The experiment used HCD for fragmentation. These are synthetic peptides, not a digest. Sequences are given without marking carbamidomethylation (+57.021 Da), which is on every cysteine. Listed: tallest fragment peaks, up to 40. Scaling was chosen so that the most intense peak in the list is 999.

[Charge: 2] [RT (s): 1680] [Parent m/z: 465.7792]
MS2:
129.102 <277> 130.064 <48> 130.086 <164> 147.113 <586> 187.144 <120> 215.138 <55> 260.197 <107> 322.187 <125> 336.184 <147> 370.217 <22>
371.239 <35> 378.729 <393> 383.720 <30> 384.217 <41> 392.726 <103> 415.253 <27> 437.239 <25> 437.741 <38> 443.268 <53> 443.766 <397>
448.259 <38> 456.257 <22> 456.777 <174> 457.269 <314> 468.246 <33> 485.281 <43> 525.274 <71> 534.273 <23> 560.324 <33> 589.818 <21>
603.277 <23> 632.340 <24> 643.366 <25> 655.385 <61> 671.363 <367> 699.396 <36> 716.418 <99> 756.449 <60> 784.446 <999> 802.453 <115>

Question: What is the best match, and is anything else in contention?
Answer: TIRNWLK
How sure: confident, 99%

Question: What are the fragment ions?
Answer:
147.11  y1
260.20  y2
560.32  y4
716.42  y5
415.25  y6^2
215.14  b2
371.24  b3
485.28  b4
671.36  b5
336.18  b5^2
784.45  b6
392.73  b6^2
129.10  y1-18
130.09  y1-17
699.40  y5-17
383.72  b6-18^2
384.22  b6-17^2
187.14  a2
643.37  a5
756.45  a6
456.78  parent-18^2
457.27  parent-17^2

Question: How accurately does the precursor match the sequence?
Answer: That is an error of -0.9 ppm, since the calculated m/z is 465.7796.

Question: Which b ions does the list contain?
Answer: b2, b3, b4, b5 and b6.

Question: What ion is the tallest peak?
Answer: m/z 784.446: b6, the first 6 residues (TIRNWL), charge 1+.

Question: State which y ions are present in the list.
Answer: y1, y2, y4, y5 and y6.